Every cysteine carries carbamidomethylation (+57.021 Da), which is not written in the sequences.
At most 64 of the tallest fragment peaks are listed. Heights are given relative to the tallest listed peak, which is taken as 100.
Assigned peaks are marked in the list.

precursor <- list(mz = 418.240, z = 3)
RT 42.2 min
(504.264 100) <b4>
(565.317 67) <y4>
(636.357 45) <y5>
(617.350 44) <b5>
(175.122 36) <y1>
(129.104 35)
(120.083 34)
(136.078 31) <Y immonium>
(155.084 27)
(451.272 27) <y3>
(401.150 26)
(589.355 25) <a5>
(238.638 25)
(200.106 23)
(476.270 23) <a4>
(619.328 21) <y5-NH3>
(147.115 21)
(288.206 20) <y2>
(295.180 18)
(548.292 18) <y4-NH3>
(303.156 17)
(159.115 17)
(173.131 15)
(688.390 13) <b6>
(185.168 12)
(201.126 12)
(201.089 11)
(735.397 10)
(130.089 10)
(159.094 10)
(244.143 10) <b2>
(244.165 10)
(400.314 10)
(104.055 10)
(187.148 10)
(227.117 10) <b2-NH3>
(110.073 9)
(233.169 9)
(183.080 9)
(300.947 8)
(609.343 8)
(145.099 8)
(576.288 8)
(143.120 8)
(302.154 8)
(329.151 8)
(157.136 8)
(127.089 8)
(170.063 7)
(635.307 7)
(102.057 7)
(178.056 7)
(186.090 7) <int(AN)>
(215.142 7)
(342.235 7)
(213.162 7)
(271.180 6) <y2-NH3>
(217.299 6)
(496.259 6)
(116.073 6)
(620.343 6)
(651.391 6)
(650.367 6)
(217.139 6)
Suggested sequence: SRPYIANYLR
Confidence: 0.99
Competing matches: none close
Chemical formula: C57H89N17O15
Calculated mass: 1251.6724 Da
Bond coverage: 7 of 9

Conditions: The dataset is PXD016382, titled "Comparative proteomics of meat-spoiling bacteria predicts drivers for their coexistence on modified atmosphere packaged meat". Conditions of this sample: material: bacterial cells; medium: meat simulation medium; time: exponential growth phase. The peptides come from proteins digested with trypsin. Mass spectrometer Q Exactive HF-X, fragmentation HCD.